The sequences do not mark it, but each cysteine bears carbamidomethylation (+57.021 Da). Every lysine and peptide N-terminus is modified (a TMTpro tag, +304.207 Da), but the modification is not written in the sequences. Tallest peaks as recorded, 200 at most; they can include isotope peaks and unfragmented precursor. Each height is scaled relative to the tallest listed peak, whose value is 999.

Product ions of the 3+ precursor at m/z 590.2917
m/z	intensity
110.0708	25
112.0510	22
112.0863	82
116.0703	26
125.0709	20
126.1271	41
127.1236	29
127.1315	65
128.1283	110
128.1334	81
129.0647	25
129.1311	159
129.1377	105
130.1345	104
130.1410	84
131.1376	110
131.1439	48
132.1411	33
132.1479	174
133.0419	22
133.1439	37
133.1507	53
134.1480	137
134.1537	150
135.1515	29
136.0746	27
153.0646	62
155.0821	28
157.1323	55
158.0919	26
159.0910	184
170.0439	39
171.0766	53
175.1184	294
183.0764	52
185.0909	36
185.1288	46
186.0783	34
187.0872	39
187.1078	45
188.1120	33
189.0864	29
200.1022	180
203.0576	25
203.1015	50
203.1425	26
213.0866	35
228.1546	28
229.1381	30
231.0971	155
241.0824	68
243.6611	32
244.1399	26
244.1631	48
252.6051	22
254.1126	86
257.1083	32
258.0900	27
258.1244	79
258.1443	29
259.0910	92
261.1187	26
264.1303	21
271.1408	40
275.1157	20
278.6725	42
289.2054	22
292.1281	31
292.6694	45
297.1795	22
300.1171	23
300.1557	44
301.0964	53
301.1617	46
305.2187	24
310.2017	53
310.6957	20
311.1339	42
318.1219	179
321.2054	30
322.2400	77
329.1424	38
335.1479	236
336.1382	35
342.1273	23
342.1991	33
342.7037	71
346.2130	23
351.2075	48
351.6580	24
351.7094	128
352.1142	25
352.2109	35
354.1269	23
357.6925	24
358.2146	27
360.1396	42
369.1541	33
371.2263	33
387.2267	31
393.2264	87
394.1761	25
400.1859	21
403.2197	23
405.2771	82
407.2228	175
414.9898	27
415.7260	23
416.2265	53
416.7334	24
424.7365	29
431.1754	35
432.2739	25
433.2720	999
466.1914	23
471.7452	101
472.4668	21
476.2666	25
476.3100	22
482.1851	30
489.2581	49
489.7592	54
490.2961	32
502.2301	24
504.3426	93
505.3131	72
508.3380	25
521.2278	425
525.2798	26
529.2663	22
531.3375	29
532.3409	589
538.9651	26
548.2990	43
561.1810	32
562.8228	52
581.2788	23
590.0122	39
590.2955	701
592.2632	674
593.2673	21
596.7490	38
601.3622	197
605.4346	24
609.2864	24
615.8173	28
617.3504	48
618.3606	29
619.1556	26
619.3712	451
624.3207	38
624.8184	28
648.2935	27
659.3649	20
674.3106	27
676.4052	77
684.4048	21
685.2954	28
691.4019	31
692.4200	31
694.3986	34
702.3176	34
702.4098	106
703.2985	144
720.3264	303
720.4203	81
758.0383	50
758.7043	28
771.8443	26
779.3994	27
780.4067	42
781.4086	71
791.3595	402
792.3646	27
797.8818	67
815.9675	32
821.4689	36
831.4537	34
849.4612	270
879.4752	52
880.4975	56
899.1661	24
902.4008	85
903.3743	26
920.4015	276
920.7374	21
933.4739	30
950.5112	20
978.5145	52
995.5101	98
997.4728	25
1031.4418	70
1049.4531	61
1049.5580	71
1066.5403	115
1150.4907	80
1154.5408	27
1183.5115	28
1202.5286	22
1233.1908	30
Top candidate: QVSTEEAQAWCR
ID confidence: 99%
PTMs: only the fixed ones
Chemical formula: C68[13C]7H118N20[15N]2O25S
Calculated mass: 1767.8535 Da
Error: -0.1 ppm
Bond coverage: 11 of 11
From protein: Ras-related protein Rab-9A (RAB9A, P51151)
Residues: 132-143
Species: Homo sapiens
Measured neutral mass: 1767.853 Da
Stretches of unproven order: none
Fragment ions:
175.12,y1
335.15,y2
521.23,y3
261.12,y3 2+
592.26,y4
720.33,y5
791.36,y6
920.40,y7
1049.45,y8
1150.49,y9
433.27,b1
532.34,b2
619.37,b3
720.42,b4
849.46,b5
158.09,y1-NH3
318.12,y2-NH3
252.61,y3-NH3 2+
703.30,y5-NH3
903.37,y7-NH3
1031.44,y8-H2O
601.36,b3-H2O
702.41,b4-H2O
831.45,b5-H2O
405.28,a1
504.34,a2
692.42,a4
821.47,a5
171.08,int(ST-H2O)
187.11,int(VS)
189.09,int(ST)
200.10,int(AQ)
203.10,int(TE-CO)
213.09,int(TE-H2O)
231.10,int(TE)
241.08,int(EE-H2O)
258.12,int(AW)
259.09,int(EE)
271.14,int(AQA)
311.13,int(EAQ-H2O)
329.14,int(EAQ)
342.13,int(TEE-H2O)
360.14,int(TEE)
431.18,int(TEEA)
112.09,Imm-R-NH3
133.04,Imm-C(cam)
159.09,Imm-W
126.13,reporter ion
127.12,reporter ion
127.13,reporter ion
128.13,reporter ion
128.13,reporter ion
129.13,reporter ion
129.14,reporter ion
130.13,reporter ion
130.14,reporter ion
131.14,reporter ion
131.14,reporter ion
132.14,reporter ion
132.15,reporter ion
133.14,reporter ion
133.15,reporter ion
134.15,reporter ion
134.15,reporter ion
135.15,reporter ion
593.27,y4 13C
792.36,y6 13C

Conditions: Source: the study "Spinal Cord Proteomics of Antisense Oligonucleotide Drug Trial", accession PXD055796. In terms of species, the sample is from Homo sapiens. Experimental condition: run type: fraction series; material: spinal cord tissue; extract: high-pH reversed-phase peptide fraction; fraction: 49. enzyme=trypsin. Mass spectrometer Orbitrap Astral, fragmentation HCD.